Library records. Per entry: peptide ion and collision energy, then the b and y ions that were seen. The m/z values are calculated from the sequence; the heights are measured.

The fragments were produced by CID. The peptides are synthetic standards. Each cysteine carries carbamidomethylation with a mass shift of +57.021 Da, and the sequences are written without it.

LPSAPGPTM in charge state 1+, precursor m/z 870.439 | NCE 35
251.106 (0.005) (y2)
298.176 (0.001) (b3)
348.159 (0.114) (y3)
369.213 (0.008) (b4)
405.180 (0.038) (y4)
466.266 (0.036) (b5)
502.233 (1.000) (y5)
523.287 (0.033) (b6)
573.270 (0.140) (y6)
620.340 (0.003) (b7)
660.302 (0.010) (y7)
721.388 (0.063) (b8)
757.355 (0.061) (y8)

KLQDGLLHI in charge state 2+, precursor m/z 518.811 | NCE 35
242.186 (0.035) (b2)
243.140 (0.004) (b4(2+))
248.168 (0.001) (y4(2+))
269.161 (0.221) (y2)
276.679 (0.001) (y5(2+))
328.192 (0.002) (b6(2+))
334.192 (0.001) (y6(2+))
370.245 (0.025) (b3)
382.245 (0.065) (y3)
384.734 (0.002) (b7(2+))
398.222 (0.007) (y7(2+))
453.264 (1.000) (b8(2+))
454.764 (0.019) (y8(2+))
485.272 (0.223) (b4)
495.329 (0.043) (y4)
542.293 (0.005) (b5)
552.350 (0.238) (y5)
655.377 (0.073) (b6)
667.377 (0.097) (y6)
768.461 (0.522) (b7)
795.436 (0.118) (y7)
905.520 (0.033) (b8)
908.520 (0.189) (y8)

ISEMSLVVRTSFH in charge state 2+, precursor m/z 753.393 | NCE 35
303.145 (0.154) (y2)
330.166 (0.082) (b3)
373.701 (0.028) (y6(2+))
390.177 (0.082) (y3)
423.235 (0.031) (y7(2+))
461.206 (0.052) (b4)
491.225 (0.185) (y4)
508.284 (0.055) (b9(2+))
523.293 (0.122) (y9(2+))
548.238 (0.146) (b5)
588.813 (0.381) (y10(2+))
602.324 (0.080) (b11(2+))
647.326 (0.921) (y5)
653.335 (0.443) (y11(2+))
661.323 (0.152) (b6)
696.851 (0.523) (y12(2+))
746.394 (0.781) (y6)
760.391 (0.062) (b7)
845.463 (0.877) (y7)
859.459 (0.048) (b8)
958.547 (0.500) (y8)
1015.560 (0.331) (b9)
1045.579 (0.629) (y9)
1116.608 (0.156) (b10)
1176.619 (0.193) (y10)
1203.640 (0.331) (b11)
1305.662 (0.065) (y11)
1350.709 (1.000) (b12)
1392.694 (0.011) (y12)

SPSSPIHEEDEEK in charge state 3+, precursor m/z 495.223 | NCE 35
147.113 (0.003) (y1)
185.092 (0.133) (b2)
203.103 (0.002) (y3(2+))
272.124 (0.012) (b3)
276.155 (0.066) (y2)
325.137 (0.001) (y5(2+))
353.680 (0.019) (b7(2+))
359.156 (0.009) (b4)
389.659 (0.001) (y6(2+))
405.198 (0.025) (y3)
418.201 (0.009) (b8(2+))
456.209 (0.005) (b5)
458.188 (0.029) (y7(2+))
514.730 (0.007) (y8(2+))
520.225 (0.010) (y4)
540.236 (0.051) (b10(2+))
563.257 (0.173) (y9(2+))
569.293 (0.009) (b6)
604.757 (0.096) (b11(2+))
606.773 (0.179) (y10(2+))
649.268 (0.012) (y5)
650.289 (1.000) (y11(2+))
669.278 (0.020) (b12(2+))
698.815 (0.061) (y12(2+))
706.352 (0.002) (b7)
778.310 (0.035) (y6)
835.394 (0.001) (b8)
915.369 (0.014) (y7)
964.437 (0.001) (b9)
1028.453 (0.003) (y8)
1079.464 (0.002) (b10)
1125.506 (0.002) (y9)
1208.507 (0.001) (b11)

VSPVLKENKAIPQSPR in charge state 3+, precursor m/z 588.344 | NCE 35
175.119 (0.009) (y1)
187.108 (0.033) (b2)
272.172 (0.036) (y2)
284.160 (0.019) (b3)
292.661 (0.162) (y5(2+))
349.203 (0.021) (y6(2+))
359.204 (0.038) (y3)
383.229 (0.017) (b4)
434.250 (0.001) (b8(2+))
448.769 (0.025) (y8(2+))
487.262 (0.041) (y4)
496.313 (0.045) (b5)
498.298 (0.268) (b9(2+))
505.791 (0.104) (y9(2+))
533.816 (0.070) (b10(2+))
570.312 (0.064) (y10(2+))
584.315 (0.270) (y5)
624.408 (0.008) (b6)
634.359 (0.117) (y11(2+))
638.885 (0.008) (b12(2+))
690.902 (0.199) (y12(2+))
697.399 (0.128) (y6)
702.914 (0.007) (b13(2+))
740.436 (0.083) (y13(2+))
746.430 (0.001) (b14(2+))
753.451 (0.036) (b7)
768.436 (0.164) (y7)
788.962 (1.000) (y14(2+))
794.956 (0.002) (b15(2+))
832.478 (0.068) (y15(2+))
867.493 (0.007) (b8)
896.531 (0.021) (y8)
995.588 (0.022) (b9)
1010.574 (0.003) (y9)
1066.625 (0.007) (b10)
1139.617 (0.005) (y10)
1179.710 (0.047) (b11)

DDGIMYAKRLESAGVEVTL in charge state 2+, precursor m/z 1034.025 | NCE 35
288.083 (0.003) (b3)
332.218 (0.010) (y3)
401.167 (0.085) (b4)
461.261 (0.035) (y4)
532.207 (0.050) (b5)
560.329 (0.017) (y5)
582.298 (0.042) (b10(2+))
587.327 (0.027) (y11(2+))
617.350 (0.042) (y6)
651.375 (0.033) (y12(2+))
688.388 (0.047) (y7)
690.335 (0.039) (b12(2+))
695.271 (0.090) (b6)
725.853 (0.025) (b13(2+))
754.364 (0.076) (b14(2+))
766.308 (0.084) (b7)
768.425 (0.106) (y14(2+))
775.420 (0.102) (y8)
803.898 (0.146) (b15(2+))
833.945 (0.122) (y15(2+))
868.420 (0.466) (b16(2+))
890.487 (0.068) (y16(2+))
894.403 (0.085) (b8)
904.462 (0.243) (y9)
917.954 (0.580) (b17(2+))
918.998 (1.000) (y17(2+))
968.478 (0.766) (b18(2+))
976.512 (0.860) (y18(2+))
1017.546 (0.199) (y10)